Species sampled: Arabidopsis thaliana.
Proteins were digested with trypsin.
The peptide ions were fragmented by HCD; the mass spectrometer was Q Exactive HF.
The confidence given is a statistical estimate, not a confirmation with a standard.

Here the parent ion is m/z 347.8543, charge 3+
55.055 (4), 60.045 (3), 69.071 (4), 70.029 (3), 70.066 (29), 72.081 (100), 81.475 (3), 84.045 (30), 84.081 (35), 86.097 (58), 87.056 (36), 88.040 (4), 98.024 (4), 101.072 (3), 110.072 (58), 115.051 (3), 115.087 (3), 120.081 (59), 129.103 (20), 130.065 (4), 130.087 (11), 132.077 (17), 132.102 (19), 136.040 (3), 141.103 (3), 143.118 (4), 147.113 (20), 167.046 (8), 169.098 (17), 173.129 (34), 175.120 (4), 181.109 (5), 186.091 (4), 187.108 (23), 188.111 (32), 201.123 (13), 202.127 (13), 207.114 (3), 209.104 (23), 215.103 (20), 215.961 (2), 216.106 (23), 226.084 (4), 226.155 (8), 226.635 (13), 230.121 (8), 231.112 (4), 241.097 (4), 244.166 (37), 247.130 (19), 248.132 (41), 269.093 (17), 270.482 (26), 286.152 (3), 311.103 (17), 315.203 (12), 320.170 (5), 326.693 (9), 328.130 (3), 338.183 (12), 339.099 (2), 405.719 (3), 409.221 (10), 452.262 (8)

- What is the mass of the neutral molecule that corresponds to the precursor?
  Neutral mass: 1040.541 Da; formula: (m/z − 1.00728) × 3.

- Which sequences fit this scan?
  NQFSIHAPK (0.99)

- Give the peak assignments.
  60.045	S immonium
70.066	P immonium
84.045	Q-NH3 immonium
84.081	K-NH3 immonium
86.097	L/I immonium
87.056	a_1
101.072	Q immonium
110.072	H immonium
120.081	F immonium
129.103	y_1-H2O
130.087	y_1-NH3
147.113	y_1
226.084	b_2-NH3
226.155	y_2-H2O
226.635	y_4^2
244.166	y_2
315.203	y_3
320.170	int. SIH-H2O
326.693	y_6^2
338.183	int. SIH
409.221	int. SIHA
452.262	y_4

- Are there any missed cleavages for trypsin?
  Zero.